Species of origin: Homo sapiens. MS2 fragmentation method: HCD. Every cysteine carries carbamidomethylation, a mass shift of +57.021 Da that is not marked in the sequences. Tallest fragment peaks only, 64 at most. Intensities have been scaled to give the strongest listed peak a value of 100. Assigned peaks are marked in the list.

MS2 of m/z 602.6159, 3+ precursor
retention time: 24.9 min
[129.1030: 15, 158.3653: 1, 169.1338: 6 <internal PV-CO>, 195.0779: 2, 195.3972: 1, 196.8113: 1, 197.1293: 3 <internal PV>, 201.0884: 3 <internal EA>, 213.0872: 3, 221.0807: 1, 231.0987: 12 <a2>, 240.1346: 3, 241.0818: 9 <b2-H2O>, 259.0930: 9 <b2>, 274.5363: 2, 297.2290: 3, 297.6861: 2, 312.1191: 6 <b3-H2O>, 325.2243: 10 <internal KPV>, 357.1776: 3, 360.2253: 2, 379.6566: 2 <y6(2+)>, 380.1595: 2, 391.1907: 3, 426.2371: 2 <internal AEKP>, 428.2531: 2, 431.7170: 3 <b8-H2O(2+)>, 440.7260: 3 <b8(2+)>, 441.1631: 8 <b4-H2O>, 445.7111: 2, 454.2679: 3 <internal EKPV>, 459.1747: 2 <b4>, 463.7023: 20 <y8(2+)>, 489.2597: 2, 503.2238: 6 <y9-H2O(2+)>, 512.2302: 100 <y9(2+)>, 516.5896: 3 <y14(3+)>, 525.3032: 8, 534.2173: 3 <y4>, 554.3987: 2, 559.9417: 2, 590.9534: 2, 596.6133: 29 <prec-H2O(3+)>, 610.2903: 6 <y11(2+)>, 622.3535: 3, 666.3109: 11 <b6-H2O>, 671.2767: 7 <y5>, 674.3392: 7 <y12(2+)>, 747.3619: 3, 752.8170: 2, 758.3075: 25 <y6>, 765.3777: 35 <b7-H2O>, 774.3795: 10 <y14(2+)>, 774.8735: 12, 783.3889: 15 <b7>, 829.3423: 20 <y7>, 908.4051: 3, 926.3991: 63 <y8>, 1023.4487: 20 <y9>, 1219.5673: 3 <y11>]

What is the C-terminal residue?
D (aspartate).

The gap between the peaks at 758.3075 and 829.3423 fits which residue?
Subtraction gives 71.0348, which matches the residue mass of alanine (A) (71.0371).

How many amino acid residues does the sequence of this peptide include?
The peptide is 16 residues long.

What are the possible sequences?
1. EEAEKPVPPASHRDED, probability 99%